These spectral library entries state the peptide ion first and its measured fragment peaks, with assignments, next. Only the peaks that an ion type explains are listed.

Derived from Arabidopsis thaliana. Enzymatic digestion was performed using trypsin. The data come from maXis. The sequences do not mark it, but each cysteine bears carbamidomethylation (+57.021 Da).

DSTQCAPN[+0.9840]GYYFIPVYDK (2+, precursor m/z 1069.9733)
<pre>
414.160 ... 3 b4-H2O
425.205 ... 11 y3
432.170 ... 3 b4
574.188 ... 4 b5-H2O
592.204 ... 3 b5
621.325 ... 100 y5
663.240 ... 27 b6
734.407 ... 9 y6
881.494 ... 3 y7
968.939 ... 5 y16++
1044.543 ... 10 y8
1095.397 ... 9 b10
1264.630 ... 3 y10
1265.626 ... 3 y10 iso1
1405.545 ... 6 b12
1459.705 ... 7 y12-NH3
1476.704 ... 46 y12
1500.607 ... 8 b13-H2O
1518.624 ... 40 b13
1529.747 ... 3 y13-H2O
1547.740 ... 10 y13
</pre>
Match confidence: 0.95